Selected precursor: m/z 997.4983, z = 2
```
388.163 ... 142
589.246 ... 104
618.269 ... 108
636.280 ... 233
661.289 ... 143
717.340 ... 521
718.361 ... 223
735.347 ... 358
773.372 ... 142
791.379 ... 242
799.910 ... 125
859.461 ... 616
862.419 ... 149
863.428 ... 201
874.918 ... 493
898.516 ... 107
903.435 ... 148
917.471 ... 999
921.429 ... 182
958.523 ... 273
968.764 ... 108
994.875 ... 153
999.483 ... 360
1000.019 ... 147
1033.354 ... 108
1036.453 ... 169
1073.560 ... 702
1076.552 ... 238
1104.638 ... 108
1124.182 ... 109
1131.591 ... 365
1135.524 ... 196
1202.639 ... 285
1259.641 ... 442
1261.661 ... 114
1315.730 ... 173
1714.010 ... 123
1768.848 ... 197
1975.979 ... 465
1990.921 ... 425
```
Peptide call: NIC(+57.02)FTVWDVGGQDK(+86.04)IR 0.40 / another sequence or form 0.60
Neutral mass: 1992.982 Da
Assignments:
388.163  b3
618.269  b5-18
636.280  b5
717.340  b6-18
735.347  b6
859.461  y7
874.918  y14-18^2
921.429  b7
958.523  y8
1036.453  b8
1073.560  y9
1135.524  b9
1259.641  y10

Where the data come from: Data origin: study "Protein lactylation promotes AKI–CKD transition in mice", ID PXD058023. The sample material stems from Mus musculus. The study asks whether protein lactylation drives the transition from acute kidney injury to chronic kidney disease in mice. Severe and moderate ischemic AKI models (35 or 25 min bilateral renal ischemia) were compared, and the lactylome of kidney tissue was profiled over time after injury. Sample conditions: material: kidney. The proteins had been digested by trypsin. MS/MS acquired on timsTOF Pro. Processing: isotope clusters collapsed and converted to charge 1; other peaks left as measured.